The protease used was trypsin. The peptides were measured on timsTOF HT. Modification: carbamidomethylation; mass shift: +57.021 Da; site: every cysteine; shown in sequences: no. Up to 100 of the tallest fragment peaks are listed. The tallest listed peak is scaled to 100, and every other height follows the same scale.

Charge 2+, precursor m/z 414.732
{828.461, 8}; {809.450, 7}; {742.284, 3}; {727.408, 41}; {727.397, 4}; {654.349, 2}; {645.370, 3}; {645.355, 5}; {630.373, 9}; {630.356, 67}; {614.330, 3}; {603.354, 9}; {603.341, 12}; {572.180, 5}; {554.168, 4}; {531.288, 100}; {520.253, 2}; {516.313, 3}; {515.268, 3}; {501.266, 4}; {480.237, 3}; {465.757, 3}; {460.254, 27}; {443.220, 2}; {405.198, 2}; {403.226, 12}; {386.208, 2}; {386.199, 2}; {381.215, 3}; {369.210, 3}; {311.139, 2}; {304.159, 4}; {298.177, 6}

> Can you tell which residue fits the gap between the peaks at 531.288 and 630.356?
The gap comes to 99.068. The residue that fits is valine (V), residue mass 99.068.

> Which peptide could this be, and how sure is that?
TPVAGLDR
Confidence: confident, 99%

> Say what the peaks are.
298.18: b3, 369.21: b4, 386.20: y3-NH3, 403.23: y3, 443.22: y4-NH3, 460.25: y4, 531.29: y5, 630.36: y6, 654.35: b7, 727.41: y7, 828.46: precursor

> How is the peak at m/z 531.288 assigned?
m/z 531.288 is identified as y5, representing the last 5 residues (AGLDR), charge 1+.

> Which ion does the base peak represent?
m/z 531.288 is assigned as y5, that is, the last 5 residues (AGLDR), charge 1+.

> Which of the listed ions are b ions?
b3, b4 and b7.